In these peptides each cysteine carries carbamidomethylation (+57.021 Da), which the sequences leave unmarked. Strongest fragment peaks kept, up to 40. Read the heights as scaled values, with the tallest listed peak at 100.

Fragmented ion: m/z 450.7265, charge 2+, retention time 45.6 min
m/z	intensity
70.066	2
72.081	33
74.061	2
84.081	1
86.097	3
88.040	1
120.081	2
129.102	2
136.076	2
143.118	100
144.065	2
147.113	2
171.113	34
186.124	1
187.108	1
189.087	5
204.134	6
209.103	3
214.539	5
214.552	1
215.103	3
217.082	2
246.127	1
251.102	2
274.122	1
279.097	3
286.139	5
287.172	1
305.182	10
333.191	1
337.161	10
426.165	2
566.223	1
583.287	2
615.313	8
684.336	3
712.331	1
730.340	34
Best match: AVDYFTGK
Confidence: 99%
Runners-up: nothing close
Modified residues: none | Elemental formula: C42H61N9O13 | Precursor mass error: -0.5 ppm | Intensity explained: 86% | Backbone bonds with an ion: 5 of 7 | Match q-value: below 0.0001 | From protein: Nucleosome assembly protein 1-like 1 (CNAG_02091, J9VML6) | Protein's organism: Cryptococcus neoformans
Fragment assignments:
70.066	2	unknown
72.081	33	immonium V
74.061	2	immonium T
84.081	1	immonium K-NH3
86.097	3	unknown
88.040	1	immonium D
120.081	2	immonium F
129.102	2	y1-H2O
136.076	2	immonium Y
143.118	100	a2
144.065	2	unknown
147.113	2	y1
171.113	34	b2
186.124	1	y2-H2O
187.108	1	y2-NH3
189.087	5	unknown
204.134	6	y2
209.103	3	unknown
214.539	5	unknown
214.552	1	unknown
215.103	3	VD internal
217.082	2	unknown
246.127	1	unknown
251.102	2	DY-CO internal
274.122	1	unknown
279.097	3	DY internal
286.139	5	b3
287.172	1	y3-H2O
305.182	10	y3
333.191	1	unknown
337.161	10	unknown
426.165	2	DYF internal
566.223	1	unknown
583.287	2	unknown
615.313	8	y5
684.336	3	unknown
712.331	1	y6-H2O
730.340	34	y6

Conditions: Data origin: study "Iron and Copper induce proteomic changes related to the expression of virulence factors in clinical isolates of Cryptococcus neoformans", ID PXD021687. The sample analysed here came from Cryptococcus neoformans VNI. Experimental condition: strain: clinical isolate 2807 (VNI); material: cytoplasmic protein extract of yeast cells; medium: minimal medium. The peptides come from proteins digested with trypsin. The instrument used was Q Exactive HF.